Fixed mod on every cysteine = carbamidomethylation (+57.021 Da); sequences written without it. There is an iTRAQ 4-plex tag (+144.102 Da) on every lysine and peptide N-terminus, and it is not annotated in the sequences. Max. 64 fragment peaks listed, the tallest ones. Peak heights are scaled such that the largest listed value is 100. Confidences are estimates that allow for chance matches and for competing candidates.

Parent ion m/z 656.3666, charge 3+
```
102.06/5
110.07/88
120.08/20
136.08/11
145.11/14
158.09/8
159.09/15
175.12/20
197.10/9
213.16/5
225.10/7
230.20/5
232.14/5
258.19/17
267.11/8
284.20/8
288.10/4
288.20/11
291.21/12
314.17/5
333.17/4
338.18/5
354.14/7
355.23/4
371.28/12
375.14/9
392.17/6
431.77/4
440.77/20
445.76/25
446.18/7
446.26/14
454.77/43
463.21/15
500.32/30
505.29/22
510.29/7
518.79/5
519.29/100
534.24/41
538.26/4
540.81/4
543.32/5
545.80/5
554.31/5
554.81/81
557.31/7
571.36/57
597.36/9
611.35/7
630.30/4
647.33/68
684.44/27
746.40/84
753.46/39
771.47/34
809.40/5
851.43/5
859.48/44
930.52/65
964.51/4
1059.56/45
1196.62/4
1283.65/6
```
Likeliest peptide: LIEALSHEAIVLAACGR
Conf.: 99%
Modifications: only the fixed ones; Monoisotopic mass: 1966.0792 Da; Error: -0.6 ppm; Bonds covered: 16 of 16; Protein: Protein RCC2 (Rcc2, Q8BK67); Taxon: Mus musculus; Stretches of unproven order: none
What each peak is: y1 (175.12) | y2 (232.14) | y3 (392.17) | y4 (463.21) | y5 (534.24) | y6 (647.33) | y7 (746.40) | y8 (859.48) | y9 (930.52) | y10 (1059.56) | y11 (1196.62) | y12 (1283.65) | b1 (258.19) | b2 (371.28) | b3 (500.32) | b4 (571.36) | b5 (684.44) | b6 (771.47) | b7(2+) (454.77) | b8(2+) (519.29) | b9(2+) (554.81) | b10(2+) (611.35) | y1-17 (158.09) | y3-17 (375.14) | y4-17 (446.18) | y6-17 (630.30) | b6-18 (753.46) | b7-18(2+) (445.76) | b8-18(2+) (510.29) | b9-18(2+) (545.80) | a1 (230.20) | SH-28 internal (197.10) | IV internal (213.16) | SH internal (225.10) | HE internal (267.11) | AIV internal (284.20) | IEA internal (314.17) | LSH internal (338.18) | SHE internal (354.14) | VLAA internal (355.23) | E immonium (102.06) | H immonium (110.07) | whole tag (145.11)

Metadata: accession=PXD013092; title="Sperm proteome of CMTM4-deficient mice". The sample is from Mus musculus. Sample details: material: sperm; itraq mix: Cmtm4 knockout and wild type. The digesting enzyme was trypsin. Run on Q Exactive.